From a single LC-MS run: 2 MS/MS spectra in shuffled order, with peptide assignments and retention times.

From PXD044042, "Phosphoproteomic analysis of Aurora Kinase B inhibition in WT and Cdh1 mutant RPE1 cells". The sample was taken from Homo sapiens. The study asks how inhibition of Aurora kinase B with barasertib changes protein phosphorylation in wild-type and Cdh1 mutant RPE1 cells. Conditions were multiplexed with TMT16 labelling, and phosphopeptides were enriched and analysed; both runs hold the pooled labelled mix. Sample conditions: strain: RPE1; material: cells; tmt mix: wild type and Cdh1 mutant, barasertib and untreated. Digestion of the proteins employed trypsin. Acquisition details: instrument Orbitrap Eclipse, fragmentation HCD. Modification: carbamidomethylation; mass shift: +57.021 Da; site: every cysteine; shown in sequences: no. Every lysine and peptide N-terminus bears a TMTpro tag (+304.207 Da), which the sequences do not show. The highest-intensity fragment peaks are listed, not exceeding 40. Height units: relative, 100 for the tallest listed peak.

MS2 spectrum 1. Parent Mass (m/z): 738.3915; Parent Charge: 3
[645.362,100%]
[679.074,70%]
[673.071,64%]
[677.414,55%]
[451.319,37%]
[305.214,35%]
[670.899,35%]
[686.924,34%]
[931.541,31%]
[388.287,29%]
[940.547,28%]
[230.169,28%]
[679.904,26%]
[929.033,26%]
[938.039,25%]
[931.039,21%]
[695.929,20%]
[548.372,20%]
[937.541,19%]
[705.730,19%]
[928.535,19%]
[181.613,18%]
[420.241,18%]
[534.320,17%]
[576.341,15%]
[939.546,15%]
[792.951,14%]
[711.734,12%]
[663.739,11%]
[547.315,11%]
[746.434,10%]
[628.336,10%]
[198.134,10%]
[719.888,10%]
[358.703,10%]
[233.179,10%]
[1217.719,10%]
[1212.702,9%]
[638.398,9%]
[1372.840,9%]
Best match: DRS(+79.97)PPKS(+79.97)PEK
ID confidence: very high
Peak annotations:
305.214 → whole tag
420.241 → b1
451.319 → y1
576.341 → b2
638.398 → y6-H3PO4(2+)
645.362 → b3-H3PO4
677.414 → y3
686.924 → y7-H3PO4(2+)
705.730 → precursor-H3PO4(3+)
719.888 → b7-H3PO4(2+)
746.434 → y4-H3PO4
1372.840 → y7-H3PO4
Elution time: 12.6 minutes

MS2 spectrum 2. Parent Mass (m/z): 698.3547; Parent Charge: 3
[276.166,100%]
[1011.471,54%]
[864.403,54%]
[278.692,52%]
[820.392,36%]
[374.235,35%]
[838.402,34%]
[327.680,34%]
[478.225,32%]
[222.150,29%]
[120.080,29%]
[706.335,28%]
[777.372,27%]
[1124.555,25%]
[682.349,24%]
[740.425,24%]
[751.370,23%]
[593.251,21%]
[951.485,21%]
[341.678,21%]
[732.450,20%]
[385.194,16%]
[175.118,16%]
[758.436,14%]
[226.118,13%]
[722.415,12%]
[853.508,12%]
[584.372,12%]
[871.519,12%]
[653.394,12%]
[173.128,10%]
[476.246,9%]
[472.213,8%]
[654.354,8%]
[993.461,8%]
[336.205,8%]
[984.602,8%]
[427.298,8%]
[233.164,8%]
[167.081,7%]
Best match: S(+79.97)PLSSILFSALDSDTR
ID confidence: very high
Peak annotations:
120.080 → Imm-F
175.118 → y1
276.166 → y2
472.213 → b1
478.225 → y4
584.372 → b3-H3PO4
593.251 → y5
654.354 → a3
682.349 → b3
706.335 → y6
751.370 → b4-H2O
758.436 → b5-H3PO4
777.372 → y7
838.402 → b5-H2O
864.403 → y8
871.519 → b6-H3PO4
951.485 → b6-H2O
984.602 → b7-H3PO4
993.461 → y9-H2O
1011.471 → y9
1124.555 → y10
Elution time: 136.0 minutes